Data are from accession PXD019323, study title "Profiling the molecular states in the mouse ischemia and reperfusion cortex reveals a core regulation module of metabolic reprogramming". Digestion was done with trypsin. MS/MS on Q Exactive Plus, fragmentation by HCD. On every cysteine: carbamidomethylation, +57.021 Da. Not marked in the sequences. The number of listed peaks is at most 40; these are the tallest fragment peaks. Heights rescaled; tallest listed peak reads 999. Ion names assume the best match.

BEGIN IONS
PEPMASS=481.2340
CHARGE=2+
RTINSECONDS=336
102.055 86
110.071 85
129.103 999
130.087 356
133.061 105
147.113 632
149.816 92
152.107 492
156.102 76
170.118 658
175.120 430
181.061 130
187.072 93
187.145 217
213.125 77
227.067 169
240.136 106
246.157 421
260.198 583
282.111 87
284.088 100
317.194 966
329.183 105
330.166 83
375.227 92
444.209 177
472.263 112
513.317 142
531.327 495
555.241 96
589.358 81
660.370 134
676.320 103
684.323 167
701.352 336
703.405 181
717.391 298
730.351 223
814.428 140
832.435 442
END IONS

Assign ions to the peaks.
{"y1 +R": 175.12, "y2 +A": 246.16, "y3 +A": 317.19, "y4 +K(+86.04)": 531.33, "y5 +E": 660.37, "y6 +G": 717.39, "y4-H2O": 513.32, "b2-H2O": 227.07, "b3-H2O": 284.09, "a1": 102.06}

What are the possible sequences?
* EDGEK(+86.04)AAR (0.90)

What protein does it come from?
Guanine nucleotide-binding protein G(i) subunit alpha-1 (Gnai1, B2RSH2), residues 25 to 32 (not unique: other genes encoding it, 1).